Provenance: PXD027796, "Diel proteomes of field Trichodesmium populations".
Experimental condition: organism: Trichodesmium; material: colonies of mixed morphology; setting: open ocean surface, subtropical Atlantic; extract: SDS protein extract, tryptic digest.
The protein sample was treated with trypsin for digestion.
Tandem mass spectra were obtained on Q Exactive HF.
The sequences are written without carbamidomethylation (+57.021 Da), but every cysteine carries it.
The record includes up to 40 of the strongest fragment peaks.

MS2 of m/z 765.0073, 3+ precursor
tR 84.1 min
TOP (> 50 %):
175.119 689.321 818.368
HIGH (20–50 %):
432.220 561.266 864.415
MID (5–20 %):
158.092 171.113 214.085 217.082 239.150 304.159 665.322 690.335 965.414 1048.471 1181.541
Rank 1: IGEVHEGAATTDFM(ox)EQEQER
Estimated probability: 99%
Other candidates: n/a
PTMs: oxidation on M14
Chemical formula: C94H145N27O38S
Calculated mass: 2291.9965 Da
Mass error: +1.6 ppm
Matched intensity: 92%
Bond coverage: 11 of 19
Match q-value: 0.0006
Observed mass: 2292.000 Da
Assignments:
818.37: y6
689.32: y5
175.12: y1
864.42: b9
432.22: y3
561.27: y4
965.41: y7
1181.54: b12
1048.47: y8-CH4SO
665.32: b6
304.16: y2
217.08: internal-TD
171.11: b2
158.09: y1-NH3